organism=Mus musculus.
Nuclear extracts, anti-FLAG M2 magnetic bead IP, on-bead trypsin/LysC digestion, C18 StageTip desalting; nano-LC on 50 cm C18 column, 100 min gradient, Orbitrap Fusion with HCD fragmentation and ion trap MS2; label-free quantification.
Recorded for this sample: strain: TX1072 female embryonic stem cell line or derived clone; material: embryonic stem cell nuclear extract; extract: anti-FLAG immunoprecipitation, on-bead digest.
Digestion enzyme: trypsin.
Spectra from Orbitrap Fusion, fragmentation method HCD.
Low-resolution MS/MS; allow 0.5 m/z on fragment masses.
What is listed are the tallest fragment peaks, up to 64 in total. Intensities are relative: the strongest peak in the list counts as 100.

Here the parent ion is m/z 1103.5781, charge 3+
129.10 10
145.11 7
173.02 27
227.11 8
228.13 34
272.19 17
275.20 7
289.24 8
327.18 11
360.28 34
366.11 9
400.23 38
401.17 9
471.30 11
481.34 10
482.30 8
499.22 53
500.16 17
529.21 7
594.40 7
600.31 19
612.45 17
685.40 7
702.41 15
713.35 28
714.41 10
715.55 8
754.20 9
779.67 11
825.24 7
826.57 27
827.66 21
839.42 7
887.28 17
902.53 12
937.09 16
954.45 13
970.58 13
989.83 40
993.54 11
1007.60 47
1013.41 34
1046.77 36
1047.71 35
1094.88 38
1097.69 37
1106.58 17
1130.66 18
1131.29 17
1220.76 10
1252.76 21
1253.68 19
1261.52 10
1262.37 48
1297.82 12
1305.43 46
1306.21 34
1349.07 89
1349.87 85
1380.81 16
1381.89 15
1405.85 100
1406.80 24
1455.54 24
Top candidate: TAVQVLSSGEVHDIVSQKGQDVQ(deam)TVNIDGRK
ID confidence: fair, 70%
Other possibilities: TAVQVLSSGEVHDIVSQ(deam)KGQDVQTVNIDGRK, speculative, 15%; TAVQVLSSGEVHDIVSQKGQ(deam)DVQTVNIDGRK, speculative, 10%
Precursor neutral mass: 3307.712 Da
Fragment ions, assuming the first:
| m/z | ion |
|---|---|
| 129.10 | y(1)-H2O |
| 145.11 | a(2) |
| 173.02 | b(2) |
| 272.19 | b(3) |
| 360.28 | y(3) |
| 400.23 | b(4) |
| 401.17 | b(4) isotope |
| 471.30 | a(5) |
| 481.34 | b(5)-H2O |
| 499.22 | b(5) |
| 500.16 | b(5) isotope |
| 594.40 | b(6)-H2O |
| 612.45 | b(6) |
| 685.40 | y(6)-NH3 |
| 702.41 | y(6) |
| 825.24 | b(9)-H2O |
| 887.28 | y(16)++ |
| 902.53 | y(8) |
| 937.09 | y(17)++ |
| 954.45 | b(10)-H2O |
| 970.58 | y(27)+++ |
| 993.54 | y(18)++ |
| 1013.41 | y(28)+++ |
| 1097.69 | p-H2O+++ |
| 1130.66 | y(10) |
| 1262.37 | y(23)++ |
| 1349.07 | y(25)++ |
| 1405.85 | y(26)++ |
| 1455.54 | y(27)++ |